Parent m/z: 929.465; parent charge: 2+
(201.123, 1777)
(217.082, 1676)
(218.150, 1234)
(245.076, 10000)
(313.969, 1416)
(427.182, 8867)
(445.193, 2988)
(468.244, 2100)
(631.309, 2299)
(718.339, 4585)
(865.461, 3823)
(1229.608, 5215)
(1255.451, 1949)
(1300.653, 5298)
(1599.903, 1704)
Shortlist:
1. DEVTIAGLNNISYSYAK [99%]
Mods: none
Molecular formula: C82H128N20O29
Calculated monoisotopic mass: 1856.9156 Da
Intensity explained: 84%
Bonds covered: 8 of 16
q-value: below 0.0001
Protein: GTP pyrophosphokinase (relA, Q8KC80)
Taxon: Chlorobaculum tepidum
Precursor neutral mass: 1856.915 Da
Order taken from the database: D1-E2, V3-T4, G7-I11, S14-Y15, A16-K17
What each peak is: y2+ at 218.150 | y4+ at 468.244 | y5+ at 631.309 | y6+ at 718.339 | y11+ at 1229.608 | y12+ at 1300.653 | b2+ at 245.076 | b4+ at 445.193 | y2-NH3+ at 201.123 | b4-H2O+ at 427.182 | a2+ at 217.082

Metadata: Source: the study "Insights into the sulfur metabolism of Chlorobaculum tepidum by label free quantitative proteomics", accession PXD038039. Organism: Chlorobaculum tepidum TLS. The digest was prepared with trypsin. Fragmentation was carried out by HCD.